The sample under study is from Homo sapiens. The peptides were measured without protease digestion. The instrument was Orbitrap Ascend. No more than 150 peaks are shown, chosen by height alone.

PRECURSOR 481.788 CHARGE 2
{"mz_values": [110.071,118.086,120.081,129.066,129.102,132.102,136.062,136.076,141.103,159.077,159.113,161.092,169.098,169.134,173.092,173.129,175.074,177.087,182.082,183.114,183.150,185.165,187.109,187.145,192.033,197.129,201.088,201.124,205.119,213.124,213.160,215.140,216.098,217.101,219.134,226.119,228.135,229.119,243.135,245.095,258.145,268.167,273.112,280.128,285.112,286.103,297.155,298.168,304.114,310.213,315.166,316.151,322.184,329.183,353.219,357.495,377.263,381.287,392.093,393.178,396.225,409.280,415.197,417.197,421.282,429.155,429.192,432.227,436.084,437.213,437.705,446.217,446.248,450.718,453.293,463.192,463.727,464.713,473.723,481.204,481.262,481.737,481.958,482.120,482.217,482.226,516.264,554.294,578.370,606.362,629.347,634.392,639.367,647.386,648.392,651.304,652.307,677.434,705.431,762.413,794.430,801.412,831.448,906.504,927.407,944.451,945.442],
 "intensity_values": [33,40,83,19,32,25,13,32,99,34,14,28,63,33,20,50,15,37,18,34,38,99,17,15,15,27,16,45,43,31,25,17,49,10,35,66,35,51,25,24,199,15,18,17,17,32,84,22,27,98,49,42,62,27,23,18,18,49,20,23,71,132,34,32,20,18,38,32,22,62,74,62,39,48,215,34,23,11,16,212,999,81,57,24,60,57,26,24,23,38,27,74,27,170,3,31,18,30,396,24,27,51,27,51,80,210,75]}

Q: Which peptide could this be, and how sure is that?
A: VPIVPQAPAA - 0.99

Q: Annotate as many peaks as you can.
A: 705.431 (b7); 258.145 (y3); 409.280 (b4); 310.213 (b3); 297.155 (internal PQA); 634.392 (b6); 396.225 (internal VPQA); 381.287 (a4); 606.362 (internal PIVPQA); 169.134 (a2); 677.434 (a7); 161.092 (y2); 197.129 (b2); 329.183 (y4); 554.294 (y6)

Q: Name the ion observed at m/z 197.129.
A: The signal at m/z 197.129 corresponds to b2, namely the first 2 residues (VP), charge 1+.

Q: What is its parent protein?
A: Homeodomain-interacting protein kinase 1 (HIPK1, Q86Z02), residues 680 to 689.

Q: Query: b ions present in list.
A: b2, b3, b4, b6 and b7.

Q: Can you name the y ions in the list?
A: y2, y3, y4 and y6.